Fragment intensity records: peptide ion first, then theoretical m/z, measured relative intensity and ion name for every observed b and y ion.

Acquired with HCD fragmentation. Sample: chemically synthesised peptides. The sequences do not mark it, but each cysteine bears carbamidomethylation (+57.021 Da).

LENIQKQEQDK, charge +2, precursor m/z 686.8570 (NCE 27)
[
147.113 ; intensité 17.0 y1
243.134 ; intensité 26.0 b2
262.140 ; intensité 20.0 y2
357.177 ; intensité 41.0 b3
390.198 ; intensité 10.0 y3
452.230 ; intensité 2.0 y7²⁺
470.261 ; intensité 15.0 b4
508.772 ; intensité 6.0 y8²⁺
519.241 ; intensité 13.0 y4
565.794 ; intensité 100.0 y9²⁺
598.320 ; intensité 9.0 b5
613.804 ; intensité 3.0 b10²⁺
630.315 ; intensité 31.0 y10²⁺
647.299 ; intensité 24.0 y5
726.414 ; intensité 6.0 b6
775.394 ; intensité 33.0 y6
854.473 ; intensité 9.0 b7
903.453 ; intensité 46.0 y7
983.516 ; intensité 13.0 b8
1016.537 ; intensité 17.0 y8
1111.574 ; intensité 11.0 b9
1130.580 ; intensité 24.0 y9
1226.601 ; intensité 17.0 b10
1259.623 ; intensité 2.0 y10
]

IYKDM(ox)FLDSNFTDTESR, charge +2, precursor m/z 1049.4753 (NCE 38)
[
175.119 ; intensité 23.0 y1
262.151 ; intensité 65.0 y2
277.155 ; intensité 9.0 b2
391.194 ; intensité 6.0 y3
492.241 ; intensité 100.0 y4
520.277 ; intensité 22.0 b4
607.268 ; intensité 16.0 y5
667.312 ; intensité 2.0 b5
708.316 ; intensité 21.0 y6
814.380 ; intensité 2.0 b6
855.384 ; intensité 26.0 y7
911.402 ; intensité 3.0 y15²⁺
969.427 ; intensité 21.0 y8
1056.459 ; intensité 96.0 y9
1171.486 ; intensité 63.0 y10
1284.570 ; intensité 45.0 y11
1431.639 ; intensité 25.0 y12
]

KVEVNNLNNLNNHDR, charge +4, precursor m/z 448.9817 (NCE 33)
[
175.119 ; intensité 100.0 y1
214.106 ; intensité 5.5 y3²⁺
228.171 ; intensité 13.2 b2
271.128 ; intensité 8.8 y4²⁺
285.666 ; intensité 2.2 b5²⁺
290.146 ; intensité 43.9 y2
328.149 ; intensité 24.2 y5²⁺
342.687 ; intensité 11.0 b6²⁺
357.213 ; intensité 49.4 b3
384.691 ; intensité 35.2 y6²⁺
399.229 ; intensité 2.2 b7²⁺
427.205 ; intensité 35.2 y3
441.712 ; intensité 42.8 y7²⁺
456.282 ; intensité 37.4 b4
498.734 ; intensité 60.4 y8²⁺
541.248 ; intensité 42.8 y4
555.276 ; intensité 12.1 y9²⁺
570.325 ; intensité 26.4 b5
612.297 ; intensité 2.2 y10²⁺
655.291 ; intensité 84.6 y5
684.367 ; intensité 52.7 b6
768.375 ; intensité 28.6 y6
797.452 ; intensité 3.3 b7
882.418 ; intensité 7.7 y7
996.461 ; intensité 2.2 y8
]

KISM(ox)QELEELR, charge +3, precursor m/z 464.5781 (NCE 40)
[
175.119 ; intensité 77.4 y1
238.631 ; intensité 3.2 b4²⁺
242.186 ; intensité 12.9 b2
288.203 ; intensité 100.0 y2
329.218 ; intensité 11.3 b3
367.181 ; intensité 1.6 b6²⁺
417.246 ; intensité 51.6 y3
476.254 ; intensité 8.1 b4
546.288 ; intensité 85.4 y4
604.312 ; intensité 11.3 b5
659.372 ; intensité 51.6 y5
733.355 ; intensité 8.1 b6
788.415 ; intensité 8.1 y6
]